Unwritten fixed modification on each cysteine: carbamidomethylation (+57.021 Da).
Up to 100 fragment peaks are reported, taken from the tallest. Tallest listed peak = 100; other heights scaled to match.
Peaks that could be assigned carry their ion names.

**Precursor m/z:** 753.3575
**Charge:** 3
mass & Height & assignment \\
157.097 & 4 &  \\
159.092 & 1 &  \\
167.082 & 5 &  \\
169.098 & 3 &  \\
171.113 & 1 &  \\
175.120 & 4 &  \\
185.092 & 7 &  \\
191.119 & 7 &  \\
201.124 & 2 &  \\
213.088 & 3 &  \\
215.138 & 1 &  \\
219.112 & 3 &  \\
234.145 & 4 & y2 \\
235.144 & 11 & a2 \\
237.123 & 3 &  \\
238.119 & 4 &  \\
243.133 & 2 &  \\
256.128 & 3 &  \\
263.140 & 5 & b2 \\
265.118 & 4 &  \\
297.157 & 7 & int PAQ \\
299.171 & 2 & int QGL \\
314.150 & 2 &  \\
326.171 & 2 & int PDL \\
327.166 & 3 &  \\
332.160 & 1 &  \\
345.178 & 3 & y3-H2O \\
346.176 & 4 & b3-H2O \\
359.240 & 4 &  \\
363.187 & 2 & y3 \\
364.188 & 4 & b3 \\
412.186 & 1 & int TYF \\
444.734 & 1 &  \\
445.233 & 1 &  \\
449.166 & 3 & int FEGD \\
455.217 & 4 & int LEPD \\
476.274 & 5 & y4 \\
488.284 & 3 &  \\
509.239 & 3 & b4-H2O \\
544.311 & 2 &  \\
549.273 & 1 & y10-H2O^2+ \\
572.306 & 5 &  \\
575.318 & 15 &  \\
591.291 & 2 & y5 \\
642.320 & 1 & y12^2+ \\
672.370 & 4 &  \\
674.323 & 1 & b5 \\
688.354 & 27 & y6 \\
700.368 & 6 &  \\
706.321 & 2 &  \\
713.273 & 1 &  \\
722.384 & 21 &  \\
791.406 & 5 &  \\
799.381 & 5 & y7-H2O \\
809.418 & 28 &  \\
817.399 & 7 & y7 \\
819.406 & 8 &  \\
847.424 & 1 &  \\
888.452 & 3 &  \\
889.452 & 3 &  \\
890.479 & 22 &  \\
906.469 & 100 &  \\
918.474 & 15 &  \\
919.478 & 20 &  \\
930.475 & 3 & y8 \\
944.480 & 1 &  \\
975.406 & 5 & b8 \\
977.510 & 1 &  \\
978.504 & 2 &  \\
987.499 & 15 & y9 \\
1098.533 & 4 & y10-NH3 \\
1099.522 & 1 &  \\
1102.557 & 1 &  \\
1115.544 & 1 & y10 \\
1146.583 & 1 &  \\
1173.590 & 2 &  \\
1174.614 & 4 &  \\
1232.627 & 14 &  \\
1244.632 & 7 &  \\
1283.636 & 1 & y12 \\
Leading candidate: YVTYFEGDPAQGLEPDLESK
Assignment confidence: firm, 99%
Could also be: none
Formula: C102H148N22O36
Monoisotopic mass: 2257.0427 Da
Mass error: +3.5 ppm
Intensity explained: 26%
Species: Verticillium dahliae
Observed mass: 2257.051 Da

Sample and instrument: The sample material stems from Verticillium dahliae JR2. Mycelia grown 2 days in simulated xylem medium in light; GFP-trap pull-down; chloroform-methanol extraction; trypsin digestion with RapiGest; StageTip cleanup; LC-MS/MS on Q Exactive HF (HCD); MaxQuant/Perseus label-free analysis. The sample: strain: JR2; material: mycelium; medium: simulated xylem medium; time: 2 days; extract: GFP pull-down eluate. Digestion: trypsin. Run on Q Exactive HF. Charge deconvolution was applied to those fragments whose charge was readable.